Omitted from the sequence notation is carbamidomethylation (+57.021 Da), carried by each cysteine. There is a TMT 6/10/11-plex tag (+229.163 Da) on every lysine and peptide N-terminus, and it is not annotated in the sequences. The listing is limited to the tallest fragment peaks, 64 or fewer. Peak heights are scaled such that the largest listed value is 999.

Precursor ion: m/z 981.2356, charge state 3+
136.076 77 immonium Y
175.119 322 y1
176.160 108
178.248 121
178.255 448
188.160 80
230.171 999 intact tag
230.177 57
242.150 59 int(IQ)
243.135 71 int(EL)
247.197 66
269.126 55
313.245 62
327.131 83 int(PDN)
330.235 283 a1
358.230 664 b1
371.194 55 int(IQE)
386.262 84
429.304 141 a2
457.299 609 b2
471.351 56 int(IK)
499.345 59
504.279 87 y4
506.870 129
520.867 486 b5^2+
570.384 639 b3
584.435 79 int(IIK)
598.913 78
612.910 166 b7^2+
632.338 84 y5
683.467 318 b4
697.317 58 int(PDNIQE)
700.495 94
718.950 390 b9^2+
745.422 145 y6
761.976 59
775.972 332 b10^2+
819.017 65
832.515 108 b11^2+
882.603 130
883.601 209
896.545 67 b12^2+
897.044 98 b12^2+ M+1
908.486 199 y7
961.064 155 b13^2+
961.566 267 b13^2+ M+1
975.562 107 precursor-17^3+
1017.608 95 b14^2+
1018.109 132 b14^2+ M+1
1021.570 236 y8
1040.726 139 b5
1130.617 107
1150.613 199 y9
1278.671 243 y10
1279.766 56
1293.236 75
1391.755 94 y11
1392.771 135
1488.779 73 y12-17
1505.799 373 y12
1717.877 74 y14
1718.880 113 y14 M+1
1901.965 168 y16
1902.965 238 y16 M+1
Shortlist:
1) QVIIKPSPDNIQELYLQSLER - 99%
Modified residues: only the fixed ones
Calculated monoisotopic mass: 2940.6690 Da
Mass error: +5.4 ppm
From protein: Glycine--tRNA ligase alpha subunit (glyQ, B8FUJ1)
Neutral mass: 2940.685 Da

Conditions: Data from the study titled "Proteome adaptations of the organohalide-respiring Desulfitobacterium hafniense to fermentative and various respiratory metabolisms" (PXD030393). The analysed material came from Desulfitobacterium hafniense DCB-2. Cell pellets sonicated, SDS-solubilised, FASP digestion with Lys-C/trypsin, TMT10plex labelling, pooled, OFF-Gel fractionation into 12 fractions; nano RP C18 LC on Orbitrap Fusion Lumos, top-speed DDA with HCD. Experimental condition: strain: DCB-2; material: cells; extract: OFF-Gel peptide fraction; fraction: 03. The protein sample was treated with trypsin for digestion. Tandem mass spectra were obtained on Orbitrap Fusion Lumos by means of HCD fragmentation.